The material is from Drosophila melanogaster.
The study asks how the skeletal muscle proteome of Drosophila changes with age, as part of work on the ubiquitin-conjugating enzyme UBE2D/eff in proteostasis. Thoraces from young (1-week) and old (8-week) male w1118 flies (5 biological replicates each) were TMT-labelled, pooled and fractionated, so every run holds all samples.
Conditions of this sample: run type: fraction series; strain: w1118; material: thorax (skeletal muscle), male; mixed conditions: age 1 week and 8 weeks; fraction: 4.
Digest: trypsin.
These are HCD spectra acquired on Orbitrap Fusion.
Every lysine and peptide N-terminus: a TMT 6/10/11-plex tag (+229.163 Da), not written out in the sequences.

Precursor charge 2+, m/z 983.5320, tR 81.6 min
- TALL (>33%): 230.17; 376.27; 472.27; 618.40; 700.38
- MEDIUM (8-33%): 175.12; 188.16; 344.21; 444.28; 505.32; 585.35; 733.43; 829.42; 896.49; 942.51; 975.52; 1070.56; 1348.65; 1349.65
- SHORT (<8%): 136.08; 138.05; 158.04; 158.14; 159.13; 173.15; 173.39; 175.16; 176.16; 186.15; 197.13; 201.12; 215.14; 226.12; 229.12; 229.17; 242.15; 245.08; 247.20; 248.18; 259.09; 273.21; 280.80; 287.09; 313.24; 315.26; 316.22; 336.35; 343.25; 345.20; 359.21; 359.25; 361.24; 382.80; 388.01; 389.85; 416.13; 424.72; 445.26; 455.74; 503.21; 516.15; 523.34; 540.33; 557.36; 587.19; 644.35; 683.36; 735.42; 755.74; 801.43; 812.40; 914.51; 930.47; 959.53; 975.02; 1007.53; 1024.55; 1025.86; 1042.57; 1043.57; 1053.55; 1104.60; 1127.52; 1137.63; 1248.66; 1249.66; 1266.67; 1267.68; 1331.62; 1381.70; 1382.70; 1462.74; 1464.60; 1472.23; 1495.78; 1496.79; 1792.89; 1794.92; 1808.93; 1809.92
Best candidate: NQIDELQYDLEK, very strong, 99%
Monoisotopic mass: 1965.0461 Da
Error: +1.7 ppm
Bond coverage: 11 of 11
Precursor neutral mass: 1965.049 Da
Annotation: 136.08 [imm(Y)] | 201.12 [int ID-CO] | 229.12 [int ID] | 230.17 [intact tag] | 242.15 [int QI] | 245.08 [int DE] | 316.22 [a1] | 344.21 [b1] | 359.25 [y1-NH3] | 376.27 [y1] | 444.28 [a2] | 472.27 [b2] | 505.32 [y2] | 557.36 [a3] | 585.35 [b3] | 618.40 [y3] | 683.36 [b4-NH3] | 700.38 [b4] | 733.43 [y4] | 801.43 [a5] | 812.40 [b5-NH3] | 829.42 [b5] | 896.49 [y5] | 914.51 [a6] | 942.51 [b6] | 975.02 [precursor-NH3^2] | 1007.53 [y6-NH3] | 1024.55 [y6] | 1042.57 [a7] | 1043.57 [a7 13C] | 1053.55 [b7-NH3] | 1070.56 [b7] | 1137.63 [y7] | 1248.66 [y8-H2O] | 1249.66 [y8-H2O 13C] | 1266.67 [y8] | 1267.68 [y8 13C] | 1331.62 [b9-NH3] | 1348.65 [b9] | 1349.65 [b9 13C] | 1381.70 [y9] | 1382.70 [y9 13C]